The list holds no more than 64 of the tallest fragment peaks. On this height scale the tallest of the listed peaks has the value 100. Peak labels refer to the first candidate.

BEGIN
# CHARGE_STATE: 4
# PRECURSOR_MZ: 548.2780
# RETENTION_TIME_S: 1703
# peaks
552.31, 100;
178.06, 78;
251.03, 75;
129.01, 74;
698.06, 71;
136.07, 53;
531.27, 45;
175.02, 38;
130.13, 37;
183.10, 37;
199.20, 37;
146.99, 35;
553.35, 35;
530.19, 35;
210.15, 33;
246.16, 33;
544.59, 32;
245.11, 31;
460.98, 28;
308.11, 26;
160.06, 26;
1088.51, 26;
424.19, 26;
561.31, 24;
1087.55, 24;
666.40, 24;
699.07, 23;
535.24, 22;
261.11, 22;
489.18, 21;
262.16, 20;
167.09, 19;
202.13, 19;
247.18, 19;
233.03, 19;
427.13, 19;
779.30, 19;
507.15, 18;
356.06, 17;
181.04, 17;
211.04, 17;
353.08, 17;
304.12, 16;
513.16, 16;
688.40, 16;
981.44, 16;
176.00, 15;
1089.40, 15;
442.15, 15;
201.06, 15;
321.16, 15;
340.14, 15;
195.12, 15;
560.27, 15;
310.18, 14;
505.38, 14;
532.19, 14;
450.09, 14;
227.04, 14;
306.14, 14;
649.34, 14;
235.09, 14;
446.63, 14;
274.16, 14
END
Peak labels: 136.07 (imm(Y)), 146.99 (b2(2+)), 175.02 (y1), 245.11 (y4(2+)), 274.16 (b2-18), 489.18 (y4), 535.24 (b4-17 or y9-18(2+)), 544.59 (y9(2+)), 552.31 (b4 or b9(2+)), 649.34 (b5 or y11(2+)), 698.06 (y12(2+)), 779.30 (b6-17), 1087.55 (y9)
Likeliest peptide: KYPYPM[Oxidation]PPLPDEEKTVNR (firm, 98%)
Chemical formula: C99H152N24O30S
Precursor error: +0.1 ppm
Matched intensity: 28%
Backbone bonds with an ion: 5 of 17
Protein match: ADAM metallopeptidase domain 22 (Adam22, A0A8I5Y6E8)
Residues: 940-957
Residues whose order the peaks leave open: K1-Y2, P3-M6, P7-L9, P10-K14, T15-N17

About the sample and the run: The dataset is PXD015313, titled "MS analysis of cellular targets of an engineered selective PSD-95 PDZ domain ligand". The biological source of the sample is Rattus norvegicus. The sample: strain: Sprague-Dawley; material: brain lysate pull-down; extract: streptavidin pull-down, in-gel tryptic digest. The digesting enzyme was trypsin. The instrument was Orbitrap Fusion Lumos, and the fragmentation method was HCD. The fragment scans are low resolution (about ±0.5 m/z).